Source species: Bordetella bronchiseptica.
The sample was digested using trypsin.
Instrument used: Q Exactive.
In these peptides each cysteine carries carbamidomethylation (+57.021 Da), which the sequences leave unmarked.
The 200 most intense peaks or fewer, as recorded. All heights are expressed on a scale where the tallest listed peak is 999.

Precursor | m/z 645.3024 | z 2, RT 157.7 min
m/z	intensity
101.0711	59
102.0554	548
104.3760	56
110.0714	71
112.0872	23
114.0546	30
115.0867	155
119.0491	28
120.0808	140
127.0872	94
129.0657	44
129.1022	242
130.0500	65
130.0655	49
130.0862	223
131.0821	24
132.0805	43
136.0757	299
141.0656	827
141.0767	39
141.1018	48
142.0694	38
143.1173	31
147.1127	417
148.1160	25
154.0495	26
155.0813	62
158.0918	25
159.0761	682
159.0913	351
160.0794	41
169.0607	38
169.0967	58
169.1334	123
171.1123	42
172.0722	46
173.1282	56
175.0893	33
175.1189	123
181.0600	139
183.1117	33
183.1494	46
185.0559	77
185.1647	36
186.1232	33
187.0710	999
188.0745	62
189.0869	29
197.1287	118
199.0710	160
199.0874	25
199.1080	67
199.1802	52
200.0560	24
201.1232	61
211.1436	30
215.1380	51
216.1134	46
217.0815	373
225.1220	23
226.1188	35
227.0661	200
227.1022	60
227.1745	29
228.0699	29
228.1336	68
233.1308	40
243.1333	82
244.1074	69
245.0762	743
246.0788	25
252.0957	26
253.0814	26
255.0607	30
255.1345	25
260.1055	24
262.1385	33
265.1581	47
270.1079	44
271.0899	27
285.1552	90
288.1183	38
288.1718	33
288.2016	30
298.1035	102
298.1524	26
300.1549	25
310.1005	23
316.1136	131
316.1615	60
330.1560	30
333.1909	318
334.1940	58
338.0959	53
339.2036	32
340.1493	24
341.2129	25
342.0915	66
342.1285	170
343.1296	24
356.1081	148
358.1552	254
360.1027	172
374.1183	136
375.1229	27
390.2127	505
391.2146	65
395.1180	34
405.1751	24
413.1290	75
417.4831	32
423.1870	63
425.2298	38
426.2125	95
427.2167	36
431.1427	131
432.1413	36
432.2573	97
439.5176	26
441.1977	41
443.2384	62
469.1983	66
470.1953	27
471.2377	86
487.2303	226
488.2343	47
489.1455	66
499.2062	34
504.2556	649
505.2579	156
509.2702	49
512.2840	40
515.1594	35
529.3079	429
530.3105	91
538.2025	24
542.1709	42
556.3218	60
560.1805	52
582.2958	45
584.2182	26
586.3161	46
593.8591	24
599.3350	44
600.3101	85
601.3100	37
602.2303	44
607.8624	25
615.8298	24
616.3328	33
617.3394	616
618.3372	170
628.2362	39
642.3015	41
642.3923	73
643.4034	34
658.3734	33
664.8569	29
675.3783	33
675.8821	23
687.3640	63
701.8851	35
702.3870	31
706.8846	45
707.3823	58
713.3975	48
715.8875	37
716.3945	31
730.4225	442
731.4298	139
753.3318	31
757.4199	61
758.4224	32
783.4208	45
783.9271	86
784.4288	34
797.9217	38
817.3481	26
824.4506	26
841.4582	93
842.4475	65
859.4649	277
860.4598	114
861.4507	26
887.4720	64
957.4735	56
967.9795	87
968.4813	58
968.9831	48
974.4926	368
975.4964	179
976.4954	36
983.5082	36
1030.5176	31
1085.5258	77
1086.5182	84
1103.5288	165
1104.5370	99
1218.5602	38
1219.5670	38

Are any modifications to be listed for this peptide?
Nope.

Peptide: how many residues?
11 residues long.

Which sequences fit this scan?
ADEDELLNGWK, very strong

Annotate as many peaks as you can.
m/z 147.1127: y1
m/z 333.1909: y2
m/z 390.2127: y3
m/z 504.2556: y4
m/z 617.3394: y5
m/z 730.4225: y6
m/z 859.4649: y7
m/z 974.4926: y8
m/z 1103.5288: y9
m/z 1218.5602: y10
m/z 187.0710: b2
m/z 316.1136: b3
m/z 431.1427: b4
m/z 560.1805: b5
m/z 129.1022: y1-H2O
m/z 130.0862: y1-NH3
m/z 316.1615: y2-NH3
m/z 487.2303: y4-NH3
m/z 600.3101: y5-NH3
m/z 713.3975: y6-NH3
m/z 841.4582: y7-H2O
m/z 957.4735: y8-NH3
m/z 1085.5258: y9-H2O
m/z 1086.5182: y9-NH3
m/z 169.0607: b2-H2O
m/z 298.1035: b3-H2O
m/z 413.1290: b4-H2O
m/z 542.1709: b5-H2O
m/z 159.0761: a2
m/z 288.1183: a3
m/z 172.0722: internal NG
m/z 199.1802: internal LL-CO
m/z 215.1380: internal EL-CO
m/z 216.1134: internal GW-CO
m/z 217.0815: internal DE-CO
m/z 225.1220: internal EL-H2O
m/z 227.0661: internal DE-H2O
m/z 227.1745: internal LL
m/z 228.1336: internal LN
m/z 243.1333: internal EL
m/z 244.1074: internal GW
m/z 245.0762: internal DE
m/z 285.1552: internal LNG
m/z 342.0915: internal DED-H2O
m/z 356.1081: internal EDE-H2O
m/z 360.1027: internal DED
m/z 374.1183: internal EDE
m/z 471.2377: internal LNGW
m/z 489.1455: internal DEDE
m/z 102.0554: immonium E
m/z 159.0913: immonium W
m/z 148.1160: y1 isotope
m/z 160.0794: a2 isotope
m/z 188.0745: b2 isotope
m/z 228.0699: internal DE-H2O isotope
m/z 246.0788: internal DE isotope
m/z 334.1940: y2 isotope
m/z 375.1229: internal EDE isotope
m/z 391.2146: y3 isotope
m/z 488.2343: y4-NH3 isotope
m/z 505.2579: y4 isotope
m/z 601.3100: y5-NH3 isotope
m/z 618.3372: y5 isotope
m/z 731.4298: y6 isotope
m/z 975.4964: y8 isotope
m/z 976.4954: y8 2nd isotope
m/z 1104.5370: y9 isotope
m/z 1219.5670: y10 isotope

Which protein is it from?
Chaperone protein HtpG (htpG, Q7WQ31), residues 188 to 198.

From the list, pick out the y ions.
y1, y2, y3, y4, y5, y6, y7, y8, y9 and y10.

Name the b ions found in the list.
b2, b3, b4 and b5.